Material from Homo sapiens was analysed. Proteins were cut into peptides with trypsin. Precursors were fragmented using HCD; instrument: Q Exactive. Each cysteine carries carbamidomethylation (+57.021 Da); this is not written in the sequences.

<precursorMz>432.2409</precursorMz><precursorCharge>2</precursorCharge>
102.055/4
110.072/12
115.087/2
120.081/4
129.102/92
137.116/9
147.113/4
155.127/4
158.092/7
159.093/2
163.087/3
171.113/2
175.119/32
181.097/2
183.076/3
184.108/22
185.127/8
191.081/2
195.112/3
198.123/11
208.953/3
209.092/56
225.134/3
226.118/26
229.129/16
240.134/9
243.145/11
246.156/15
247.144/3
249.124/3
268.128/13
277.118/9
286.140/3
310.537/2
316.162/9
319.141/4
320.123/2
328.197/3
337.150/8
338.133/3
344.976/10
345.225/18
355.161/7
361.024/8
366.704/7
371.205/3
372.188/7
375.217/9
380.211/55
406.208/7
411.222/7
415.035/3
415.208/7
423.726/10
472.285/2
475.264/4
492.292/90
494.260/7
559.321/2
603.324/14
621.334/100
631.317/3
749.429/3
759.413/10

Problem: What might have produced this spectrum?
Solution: {"NKEFVAR": "firm, 99%"}

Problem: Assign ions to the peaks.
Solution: 102.055 [Imm-E]; 120.081 [Imm-F]; 158.092 [y1-17]; 171.113 [VA internal]; 175.119 [y1]; 225.134 [b2-18]; 226.118 [b2-17]; 229.129 [y2-17]; 243.145 [b2]; 246.156 [y2]; 247.144 [FV internal]; 249.124 [EF-28 internal]; 277.118 [EF internal]; 328.197 [y3-17]; 345.225 [y3]; 355.161 [b3-17]; 366.704 [y6-17^2]; 372.188 [b3]; 375.217 [y6^2]; 423.726 [parent-17^2]; 475.264 [y4-17]; 492.292 [y4]; 603.324 [y5-18]; 621.334 [y5]; 749.429 [y6]

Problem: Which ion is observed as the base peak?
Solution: What appears at m/z 621.334 is y5, namely the last 5 residues (EFVAR), charge 1+.

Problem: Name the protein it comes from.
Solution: DNA-dependent protein kinase catalytic subunit (PRKDC, P78527), residues 3551 to 3557.